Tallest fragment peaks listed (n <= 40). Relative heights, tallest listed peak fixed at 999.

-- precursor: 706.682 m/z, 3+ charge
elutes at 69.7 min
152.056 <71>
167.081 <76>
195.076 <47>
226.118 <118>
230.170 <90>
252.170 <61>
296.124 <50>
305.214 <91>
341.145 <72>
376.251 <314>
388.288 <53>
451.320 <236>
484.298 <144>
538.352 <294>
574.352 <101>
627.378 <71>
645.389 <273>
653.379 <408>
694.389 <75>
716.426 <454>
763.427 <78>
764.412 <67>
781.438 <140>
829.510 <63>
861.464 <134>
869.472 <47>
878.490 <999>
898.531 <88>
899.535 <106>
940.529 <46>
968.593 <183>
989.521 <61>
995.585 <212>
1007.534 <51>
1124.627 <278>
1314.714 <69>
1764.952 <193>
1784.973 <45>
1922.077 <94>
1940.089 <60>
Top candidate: [TMTpro]-RVS[Phospho]QNS[Phospho]LGEMTK[TMTpro] (prob. 50%); else [TMTpro]-RVSQNS[Phospho]LGEMT[Phospho]K[TMTpro] (prob. 10%)
Measured neutral mass: 2117.024 Da
Peak labels, assuming the first:
305.214	cleaved tag
451.320	y1
869.472	y5

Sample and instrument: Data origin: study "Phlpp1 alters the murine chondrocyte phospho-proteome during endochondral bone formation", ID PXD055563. Origin (species): Mus musculus. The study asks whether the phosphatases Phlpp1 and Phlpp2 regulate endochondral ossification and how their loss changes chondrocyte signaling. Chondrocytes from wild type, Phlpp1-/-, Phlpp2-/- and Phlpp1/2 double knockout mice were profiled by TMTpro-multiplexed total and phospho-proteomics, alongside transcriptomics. Sample details: material: chondrocytes; extract: phosphopeptide enriched (Fe-NTA); fraction: 05. Proteolytic enzyme: trypsin. Instrument used: Orbitrap Fusion Lumos.